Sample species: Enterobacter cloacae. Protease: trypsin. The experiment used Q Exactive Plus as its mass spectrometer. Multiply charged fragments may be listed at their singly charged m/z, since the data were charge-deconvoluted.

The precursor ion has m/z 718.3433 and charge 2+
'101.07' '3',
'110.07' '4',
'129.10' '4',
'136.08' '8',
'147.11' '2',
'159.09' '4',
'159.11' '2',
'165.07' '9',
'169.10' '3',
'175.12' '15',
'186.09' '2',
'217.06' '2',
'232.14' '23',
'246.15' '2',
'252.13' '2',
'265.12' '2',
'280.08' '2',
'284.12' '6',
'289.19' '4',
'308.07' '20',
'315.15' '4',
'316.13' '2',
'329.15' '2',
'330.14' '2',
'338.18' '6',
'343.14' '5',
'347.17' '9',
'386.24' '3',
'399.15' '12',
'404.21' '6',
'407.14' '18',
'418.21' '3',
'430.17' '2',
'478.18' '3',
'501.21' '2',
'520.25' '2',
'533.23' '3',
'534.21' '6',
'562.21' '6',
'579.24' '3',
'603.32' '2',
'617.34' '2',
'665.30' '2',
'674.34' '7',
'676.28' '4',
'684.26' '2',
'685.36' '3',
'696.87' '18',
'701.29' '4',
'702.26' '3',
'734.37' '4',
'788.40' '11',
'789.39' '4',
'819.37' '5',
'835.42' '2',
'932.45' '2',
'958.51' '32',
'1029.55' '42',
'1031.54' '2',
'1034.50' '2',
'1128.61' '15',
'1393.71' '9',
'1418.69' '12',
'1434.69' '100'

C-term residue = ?
Arginine, symbol R.

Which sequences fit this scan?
{"M[+15.9949]C[+57.0215]VAGLNASNVQR": 0.99}

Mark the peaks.
Imm-Q = 101.07, y_1 = 175.12, a_2 = 280.08, b_2 = 308.07, b_3 = 407.14, b_4 = 478.18, y_5 = 603.32, y_7 = 788.40, y_9 = 958.51, y_10 = 1029.55, y_11 = 1128.61

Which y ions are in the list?
y1, y5, y7, y9, y10 and y11.